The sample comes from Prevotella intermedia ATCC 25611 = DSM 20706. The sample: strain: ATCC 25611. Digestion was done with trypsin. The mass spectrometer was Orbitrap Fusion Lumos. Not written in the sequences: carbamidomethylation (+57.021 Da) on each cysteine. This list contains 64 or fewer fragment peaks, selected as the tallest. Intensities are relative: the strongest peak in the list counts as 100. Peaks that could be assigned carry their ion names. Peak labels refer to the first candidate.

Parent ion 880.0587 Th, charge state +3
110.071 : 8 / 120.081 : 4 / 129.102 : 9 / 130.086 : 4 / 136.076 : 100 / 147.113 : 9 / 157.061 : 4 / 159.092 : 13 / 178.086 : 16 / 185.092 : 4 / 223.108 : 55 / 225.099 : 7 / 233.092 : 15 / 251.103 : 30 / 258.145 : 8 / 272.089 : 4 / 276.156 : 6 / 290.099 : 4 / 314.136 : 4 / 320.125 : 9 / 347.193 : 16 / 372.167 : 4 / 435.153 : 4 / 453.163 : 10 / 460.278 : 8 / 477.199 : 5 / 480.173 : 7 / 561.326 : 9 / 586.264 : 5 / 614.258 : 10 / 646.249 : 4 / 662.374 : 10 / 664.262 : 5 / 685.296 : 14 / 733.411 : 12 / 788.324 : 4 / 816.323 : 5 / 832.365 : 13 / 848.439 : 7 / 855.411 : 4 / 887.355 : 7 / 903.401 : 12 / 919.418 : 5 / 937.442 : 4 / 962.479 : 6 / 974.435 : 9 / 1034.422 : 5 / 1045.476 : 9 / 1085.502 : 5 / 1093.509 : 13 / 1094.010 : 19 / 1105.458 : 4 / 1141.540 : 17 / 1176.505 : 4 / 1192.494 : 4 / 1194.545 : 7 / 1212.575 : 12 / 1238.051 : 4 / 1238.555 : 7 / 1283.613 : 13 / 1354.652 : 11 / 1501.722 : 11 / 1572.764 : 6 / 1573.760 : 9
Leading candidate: unidentified